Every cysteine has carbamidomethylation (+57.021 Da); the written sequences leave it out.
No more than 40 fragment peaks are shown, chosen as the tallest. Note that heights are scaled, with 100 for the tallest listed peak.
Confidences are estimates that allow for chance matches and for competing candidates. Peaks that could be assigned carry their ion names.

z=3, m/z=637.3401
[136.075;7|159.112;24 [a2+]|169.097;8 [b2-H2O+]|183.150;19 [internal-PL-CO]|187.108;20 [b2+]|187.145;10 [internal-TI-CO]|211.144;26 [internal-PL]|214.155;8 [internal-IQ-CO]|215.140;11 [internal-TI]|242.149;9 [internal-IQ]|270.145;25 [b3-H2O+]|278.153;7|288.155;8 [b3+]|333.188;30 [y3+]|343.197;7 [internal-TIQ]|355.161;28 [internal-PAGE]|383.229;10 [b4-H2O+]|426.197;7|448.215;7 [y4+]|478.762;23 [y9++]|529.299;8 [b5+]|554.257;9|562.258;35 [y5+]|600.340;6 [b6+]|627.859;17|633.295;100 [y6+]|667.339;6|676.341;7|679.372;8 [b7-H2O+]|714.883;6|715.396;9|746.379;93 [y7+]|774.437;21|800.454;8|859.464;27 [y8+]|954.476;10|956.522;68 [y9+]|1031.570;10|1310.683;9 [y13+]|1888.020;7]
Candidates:
1. SVTIQAPAGEPLLANDSAR (prob. 99%)
Molecular formula: C81H136N24O29 | Calculated mass: 1908.9905 Da | Matched intensity: 82% | Bond coverage: 11 of 18 | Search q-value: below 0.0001 | Protein: Vang-like protein 1 (Vangl1, Q80Z96) | Position in protein: 45-63 | Measured neutral mass: 1908.998 Da | Stretches of unproven order: S1-V2, I4-Q5, P7-E10, S17-R19

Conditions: Sample origin: Mus musculus. Recorded for this sample: strain: LLCsr; tumor type: lung cancer; extract: membrane-enriched fraction. The proteins had been digested by trypsin. Mass spectrometer Q Exactive, fragmentation HCD.